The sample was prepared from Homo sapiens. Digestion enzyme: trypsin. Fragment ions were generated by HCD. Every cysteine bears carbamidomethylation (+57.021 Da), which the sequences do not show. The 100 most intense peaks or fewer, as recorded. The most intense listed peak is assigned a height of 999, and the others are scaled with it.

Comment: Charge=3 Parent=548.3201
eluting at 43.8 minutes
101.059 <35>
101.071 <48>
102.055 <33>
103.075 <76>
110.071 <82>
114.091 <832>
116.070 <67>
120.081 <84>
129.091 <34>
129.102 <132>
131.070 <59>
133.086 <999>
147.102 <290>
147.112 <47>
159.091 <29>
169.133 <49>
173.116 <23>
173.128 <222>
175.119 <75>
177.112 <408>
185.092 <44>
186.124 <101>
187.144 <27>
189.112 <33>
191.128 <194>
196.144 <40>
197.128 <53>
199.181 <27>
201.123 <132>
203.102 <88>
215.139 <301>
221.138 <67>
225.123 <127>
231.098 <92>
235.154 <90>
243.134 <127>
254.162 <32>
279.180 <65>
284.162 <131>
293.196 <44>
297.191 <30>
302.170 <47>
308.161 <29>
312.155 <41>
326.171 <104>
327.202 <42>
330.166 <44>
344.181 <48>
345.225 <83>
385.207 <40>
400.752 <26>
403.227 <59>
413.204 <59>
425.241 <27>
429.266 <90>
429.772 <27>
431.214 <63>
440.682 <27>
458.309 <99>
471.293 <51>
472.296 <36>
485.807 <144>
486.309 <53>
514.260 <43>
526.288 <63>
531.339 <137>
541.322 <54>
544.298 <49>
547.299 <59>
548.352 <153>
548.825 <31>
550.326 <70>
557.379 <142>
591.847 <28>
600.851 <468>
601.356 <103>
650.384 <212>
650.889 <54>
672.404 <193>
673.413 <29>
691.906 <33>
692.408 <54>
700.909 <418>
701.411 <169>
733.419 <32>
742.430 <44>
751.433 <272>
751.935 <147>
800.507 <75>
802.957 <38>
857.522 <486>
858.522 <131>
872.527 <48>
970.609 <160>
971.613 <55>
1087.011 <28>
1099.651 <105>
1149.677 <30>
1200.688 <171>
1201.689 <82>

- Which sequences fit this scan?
  (ac)-VTTVTEIGKDVIGLR, very high

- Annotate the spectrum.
  175.119,y1 +R
345.225,y3 +GL
173.116,y3++
458.309,y4 +I
557.379,y5 +V
672.404,y6 +D
800.507,y7 +K
400.752,y7++
857.522,y8 +G
429.266,y8++
970.609,y9 +I
485.807,y9++
1099.651,y10 +E
550.326,y10++
1200.688,y11 +T
600.851,y11++
650.384,y12++ +V
700.909,y13++ +T
751.433,y14++ +T
243.134,b2 +(ac)-VT
344.181,b3 +T
544.298,b5 +VT
541.322,y10-H2O++
591.847,y11-H2O++
691.906,y13-H2O++
742.430,y14-H2O++
225.123,b2-H2O
326.171,b3-H2O
425.241,b4-H2O
526.288,b5-H2O
114.091,a1
215.139,a2
173.128,int(TV-CO)
185.092,int(TT-H2O)
186.124,int(GK)
201.123,int(TV)
203.102,int(TT)
231.098,int(TE)
284.162,int(TTV-H2O)
302.170,int(TTV)
312.155,int(VTE-H2O)
330.166,int(VTE)
385.207,int(DVIG)
431.214,int(TVTE)
102.055,E immonium
429.772,y8++ 13C
486.309,y9++ 13C
601.356,y11++ 13C
650.889,y12++ 13C
673.413,y6 13C
692.408,y13-H2O++ 13C
701.411,y13++ 13C
751.935,y14++ 13C
858.522,y8 13C
971.613,y9 13C
1201.689,y11 13C

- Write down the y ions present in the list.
  y1, y3, y4, y5, y6, y7, y8, y9, y10, y11, y12, y13 and y14.

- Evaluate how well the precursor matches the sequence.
  The calculated value is m/z 548.3173, and the resulting error is +5.1 ppm.